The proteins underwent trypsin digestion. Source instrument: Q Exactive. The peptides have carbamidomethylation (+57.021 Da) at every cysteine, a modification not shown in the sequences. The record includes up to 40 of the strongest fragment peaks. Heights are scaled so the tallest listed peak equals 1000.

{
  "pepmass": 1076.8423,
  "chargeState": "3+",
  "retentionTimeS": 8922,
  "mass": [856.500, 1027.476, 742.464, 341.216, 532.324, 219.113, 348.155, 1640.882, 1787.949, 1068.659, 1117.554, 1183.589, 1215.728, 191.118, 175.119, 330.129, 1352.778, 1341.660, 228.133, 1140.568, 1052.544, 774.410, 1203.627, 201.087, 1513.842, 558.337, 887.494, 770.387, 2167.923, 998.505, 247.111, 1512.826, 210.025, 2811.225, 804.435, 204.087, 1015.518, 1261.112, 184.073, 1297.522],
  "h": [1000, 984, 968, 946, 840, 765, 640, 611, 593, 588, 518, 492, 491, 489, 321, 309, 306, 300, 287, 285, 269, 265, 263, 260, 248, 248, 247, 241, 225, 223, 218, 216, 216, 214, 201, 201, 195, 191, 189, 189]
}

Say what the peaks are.
175.12 (y1), 191.12 (a2), 201.09 (int(AE)), 219.11 (b2), 330.13 (int(AEE)), 348.16 (b3), 532.32 (y4), 742.46 (y6), 856.50 (y7), 1068.66 (y9), 1117.55 (y19²⁺), 1215.73 (y10), 1261.11 (y22²⁺), 1352.78 (y11), 1512.83 (y12), 1513.84 (y12 iso1), 1640.88 (y14), 1787.95 (y15)

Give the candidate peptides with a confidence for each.
1. FAEEACGVMMSEVFGACHFLVNPLPFLR: very strong, 99%

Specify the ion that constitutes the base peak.
Ion y7 is the peak at m/z 856.500: the last 7 residues (NPLPFLR), charge 1+.